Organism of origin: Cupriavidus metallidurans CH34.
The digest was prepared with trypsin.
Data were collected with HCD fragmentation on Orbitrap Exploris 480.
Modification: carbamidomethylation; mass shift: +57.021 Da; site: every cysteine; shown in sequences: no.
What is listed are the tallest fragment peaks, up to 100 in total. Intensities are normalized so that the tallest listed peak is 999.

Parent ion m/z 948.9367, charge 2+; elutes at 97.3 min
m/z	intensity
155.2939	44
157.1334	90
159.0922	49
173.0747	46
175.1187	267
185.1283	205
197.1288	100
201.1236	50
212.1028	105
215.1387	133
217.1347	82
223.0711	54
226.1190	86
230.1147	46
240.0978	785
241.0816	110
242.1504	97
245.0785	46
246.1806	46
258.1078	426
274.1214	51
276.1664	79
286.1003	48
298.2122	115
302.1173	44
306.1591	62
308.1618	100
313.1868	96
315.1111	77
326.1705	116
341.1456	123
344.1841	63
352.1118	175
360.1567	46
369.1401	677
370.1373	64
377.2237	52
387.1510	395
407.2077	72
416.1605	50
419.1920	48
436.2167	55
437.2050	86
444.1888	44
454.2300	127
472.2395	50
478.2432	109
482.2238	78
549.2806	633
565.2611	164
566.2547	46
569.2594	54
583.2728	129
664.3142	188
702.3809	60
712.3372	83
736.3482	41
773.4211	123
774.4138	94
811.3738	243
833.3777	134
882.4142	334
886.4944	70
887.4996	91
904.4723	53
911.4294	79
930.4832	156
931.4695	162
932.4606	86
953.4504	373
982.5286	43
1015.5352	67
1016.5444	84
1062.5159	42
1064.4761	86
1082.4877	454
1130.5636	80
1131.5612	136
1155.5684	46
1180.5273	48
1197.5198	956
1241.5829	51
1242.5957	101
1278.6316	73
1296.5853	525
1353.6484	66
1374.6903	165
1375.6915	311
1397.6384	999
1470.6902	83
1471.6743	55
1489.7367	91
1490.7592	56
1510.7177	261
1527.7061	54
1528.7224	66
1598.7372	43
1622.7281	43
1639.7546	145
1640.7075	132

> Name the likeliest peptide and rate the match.
- EQEITVDEAAFDAAMTR [confident, 99%]

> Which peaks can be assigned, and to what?
175.1187 (y1); 276.1664 (y2); 407.2077 (y3); 478.2432 (y4); 549.2806 (y5); 664.3142 (y6); 811.3738 (y7); 882.4142 (y8); 953.4504 (y9); 1082.4877 (y10); 1197.5198 (y11); 1296.5853 (y12); 1397.6384 (y13); 1510.7177 (y14); 1639.7546 (y15); 258.1078 (b2); 387.1510 (b3); 1064.4761 (y10-H2O); 1622.7281 (y15-NH3); 240.0978 (b2-H2O); 241.0816 (b2-NH3); 369.1401 (b3-H2O); 482.2238 (b4-H2O); 583.2728 (b5-H2O); 230.1147 (a2); 197.1288 (int(IT-H2O)); 201.1236 (int(TV)); 215.1387 (int(IT)); 245.0785 (int(DE)); 274.1214 (int(AAM)); 326.1705 (int(EIT-H2O)); 344.1841 (int(EIT)); 419.1920 (int(EAAF)); 472.2395 (int(QEIT))